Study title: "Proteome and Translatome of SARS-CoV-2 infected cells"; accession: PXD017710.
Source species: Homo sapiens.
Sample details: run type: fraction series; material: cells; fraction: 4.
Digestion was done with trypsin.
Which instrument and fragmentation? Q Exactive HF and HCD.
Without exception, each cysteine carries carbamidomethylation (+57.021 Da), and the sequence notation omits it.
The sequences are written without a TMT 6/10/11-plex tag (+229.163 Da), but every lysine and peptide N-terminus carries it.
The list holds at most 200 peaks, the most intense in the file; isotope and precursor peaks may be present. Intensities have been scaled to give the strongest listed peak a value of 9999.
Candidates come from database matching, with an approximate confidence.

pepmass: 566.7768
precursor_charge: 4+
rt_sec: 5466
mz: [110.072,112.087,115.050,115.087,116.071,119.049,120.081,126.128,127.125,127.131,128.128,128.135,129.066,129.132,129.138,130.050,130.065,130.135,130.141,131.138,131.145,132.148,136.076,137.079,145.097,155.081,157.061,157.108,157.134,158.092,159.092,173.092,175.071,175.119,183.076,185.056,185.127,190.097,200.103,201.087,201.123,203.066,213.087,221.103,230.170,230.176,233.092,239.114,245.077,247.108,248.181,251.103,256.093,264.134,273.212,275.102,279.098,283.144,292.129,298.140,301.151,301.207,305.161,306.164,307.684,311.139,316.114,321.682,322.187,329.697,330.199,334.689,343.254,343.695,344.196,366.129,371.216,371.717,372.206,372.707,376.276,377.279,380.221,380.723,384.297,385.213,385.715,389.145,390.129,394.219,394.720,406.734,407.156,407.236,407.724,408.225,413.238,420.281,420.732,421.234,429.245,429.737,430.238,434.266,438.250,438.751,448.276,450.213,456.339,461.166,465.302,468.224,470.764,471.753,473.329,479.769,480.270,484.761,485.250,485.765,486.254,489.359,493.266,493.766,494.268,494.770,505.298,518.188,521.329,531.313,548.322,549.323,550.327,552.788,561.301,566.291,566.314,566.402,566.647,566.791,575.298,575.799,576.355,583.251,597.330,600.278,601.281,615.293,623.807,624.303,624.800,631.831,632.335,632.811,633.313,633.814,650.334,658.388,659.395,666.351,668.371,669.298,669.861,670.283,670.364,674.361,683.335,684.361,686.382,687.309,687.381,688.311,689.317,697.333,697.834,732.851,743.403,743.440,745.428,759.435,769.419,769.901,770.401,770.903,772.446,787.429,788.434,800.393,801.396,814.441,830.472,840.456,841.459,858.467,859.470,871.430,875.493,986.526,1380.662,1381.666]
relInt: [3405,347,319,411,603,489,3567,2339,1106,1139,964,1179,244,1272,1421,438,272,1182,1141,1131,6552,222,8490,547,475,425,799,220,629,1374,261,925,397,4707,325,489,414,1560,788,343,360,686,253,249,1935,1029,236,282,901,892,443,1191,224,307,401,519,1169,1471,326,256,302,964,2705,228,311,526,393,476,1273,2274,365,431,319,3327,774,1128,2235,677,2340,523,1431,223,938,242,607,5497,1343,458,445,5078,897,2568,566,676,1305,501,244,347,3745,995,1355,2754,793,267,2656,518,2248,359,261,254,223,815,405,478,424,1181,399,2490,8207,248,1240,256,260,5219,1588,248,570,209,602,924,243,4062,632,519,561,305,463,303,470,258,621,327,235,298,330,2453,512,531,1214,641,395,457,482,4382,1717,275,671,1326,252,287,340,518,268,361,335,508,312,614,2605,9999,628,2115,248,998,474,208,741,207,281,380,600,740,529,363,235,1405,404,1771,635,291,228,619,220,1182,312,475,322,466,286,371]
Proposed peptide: AFTHTAQYDEAISDYFR
ID confidence: 0.99
Alternatives: none
Molecular formula: C100[13C]4H147N24[15N]O32
Explained intensity: 76%
Bond coverage: 16 of 16
Source protein: Bifunctional purine biosynthesis protein ATIC (ATIC, P31939)
Position in protein: 178-194
Protein's organism: Homo sapiens
Measured neutral mass: 2263.078 Da
Order not fixed by the main ion series: none
Fragment annotation: Imm-H at 110.072, Imm-R-NH3 at 112.087, Imm-F at 120.081, reporter at 126.128, reporter at 127.125, reporter at 127.131, reporter at 128.128, reporter at 128.135, reporter at 129.132, reporter at 129.138, reporter at 130.135, reporter at 130.141, reporter at 131.138, reporter at 131.145, reporter 13C at 132.148, Imm-Y at 136.076, Imm-Y 13C at 137.079, internal TA-CO at 145.097, internal TA-H2O at 155.081, y1-H2O at 157.108, internal AI-CO at 157.134, y1-NH3 at 158.092, internal TA at 173.092, internal SD-CO at 175.071, y1 at 175.119, internal EA-H2O at 183.076, internal SD-H2O at 185.056, internal AI at 185.127, internal AQ at 200.103, internal EA at 201.087, internal IS at 201.123, internal SD at 203.066, internal TH-H2O at 221.103, cleaved tag at 230.170, internal TH at 239.114, internal DE at 245.077, internal YD-CO at 251.103, a1 at 273.212, internal YD at 279.098, internal YF-CO at 283.144, y4-NH3++ at 292.129, internal TAQ at 301.151, b1 at 301.207, y2-NH3 at 305.161, y2-NH3 13C at 306.164, internal YF at 311.139, internal DEA at 316.114, y2 at 322.187, b4-H2O++ at 334.689, b4++ at 343.695, b4++ 13C at 344.196, internal SDY at 366.129, b5-H2O++ at 385.213, b5-H2O++ 13C at 385.715, b5++ at 394.219, b5++ 13C at 394.720, internal QYD at 407.156, a2 at 420.281, b6-H2O++ at 420.732, b6-H2O++ 13C at 421.234, b6++ at 429.737, b6++ 13C at 430.238, b2 at 448.276, y3-NH3 at 468.224, b7-H2O++ at 484.761, y3 at 485.250, y3 13C at 486.254, b7++ at 493.766, b7++ 13C at 494.268, b7++ 13C2 at 494.770, a3 at 521.329, b3-H2O at 531.313, b3 at 549.323, b3 13C at 550.327, b8++ at 575.298, b8++ 13C at 575.799, y4-NH3 at 583.251, y4 at 600.278, y4 13C at 601.281, b9-H2O++ at 623.807, b9-H2O++ 13C at 624.303, b9-H2O++ 13C2 at 624.800, b9++ at 632.811, b9++ 13C at 633.313, b9++ 13C2 at 633.814, a4 at 658.388, a4 13C at 659.395, b4-H2O at 668.371, y5-H2O at 669.298, y5-NH3 at 670.283, b4 at 686.382, y5 at 687.309, b4 13C at 687.381, y5 13C at 688.311, y5 13C2 at 689.317, b10++ at 697.333, b10++ 13C at 697.834, b11++ at 732.851, a5 at 759.435, b5-H2O at 769.419, b5 at 787.429, b5 13C at 788.434, y6 at 800.393, y6 13C at 801.396, a6 at 830.472, b6-H2O at 840.456, b6-H2O 13C at 841.459, b6 at 858.467, b6 13C at 859.470, y7 at 871.430, b7 at 986.526